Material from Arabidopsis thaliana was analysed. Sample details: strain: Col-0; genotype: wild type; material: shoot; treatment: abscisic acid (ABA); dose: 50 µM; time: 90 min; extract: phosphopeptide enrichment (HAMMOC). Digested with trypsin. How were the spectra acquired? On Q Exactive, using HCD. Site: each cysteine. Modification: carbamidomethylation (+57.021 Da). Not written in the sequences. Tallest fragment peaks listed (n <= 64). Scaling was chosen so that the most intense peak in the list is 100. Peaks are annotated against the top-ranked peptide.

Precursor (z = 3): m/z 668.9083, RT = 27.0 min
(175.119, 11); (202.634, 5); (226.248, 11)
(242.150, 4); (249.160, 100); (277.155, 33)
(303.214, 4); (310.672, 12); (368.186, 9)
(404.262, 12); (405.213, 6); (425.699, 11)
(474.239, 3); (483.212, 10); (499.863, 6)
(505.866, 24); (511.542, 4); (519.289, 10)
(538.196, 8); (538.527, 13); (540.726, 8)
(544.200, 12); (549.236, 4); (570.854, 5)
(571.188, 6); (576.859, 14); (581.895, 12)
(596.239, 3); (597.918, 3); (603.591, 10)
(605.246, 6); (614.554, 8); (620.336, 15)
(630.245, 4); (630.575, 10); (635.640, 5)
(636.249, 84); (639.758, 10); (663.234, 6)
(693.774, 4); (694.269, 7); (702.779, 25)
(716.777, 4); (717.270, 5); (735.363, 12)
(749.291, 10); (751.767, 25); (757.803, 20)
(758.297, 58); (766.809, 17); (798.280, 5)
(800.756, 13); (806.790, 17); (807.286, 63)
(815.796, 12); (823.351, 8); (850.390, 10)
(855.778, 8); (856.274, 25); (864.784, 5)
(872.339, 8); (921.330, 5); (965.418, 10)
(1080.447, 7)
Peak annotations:
175.119,y1
202.634,y3++
242.150,int LQ
249.160,a2
277.155,b2
303.214,y2
310.672,y5++
368.186,y6++
404.262,y3
405.213,b3
425.699,y7++
474.239,b4-H3PO4
483.212,y8++
519.289,y4
540.726,y9++
576.859,y14+++
596.239,y10-H2O++
605.246,y10++
614.554,y15+++
620.336,y5
636.249,p-H3PO4+++
639.758,y11-H3PO4++
663.234,p-NH3+++
735.363,y6
751.767,y13-H3PO4++
800.756,y13++
815.796,y14-H3PO4++
850.390,y7
855.778,y14-H2O++
856.274,y14-NH3++
864.784,y14++
872.339,y15-H3PO4++
921.330,y15++
965.418,y8
1080.447,y9
Call: YLQS(ph)GS(ph)EDDDDTDTKR
Probability: 99%
Modified residues: phosphorylation on S4 and phosphorylation on S6 | Chemical formula: C73H115N21O41P2 | Error: -0.2 ppm | Intensity explained: 58% | Backbone bonds with an ion: 13 of 15 | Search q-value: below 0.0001 | Observed mass: 2003.703 Da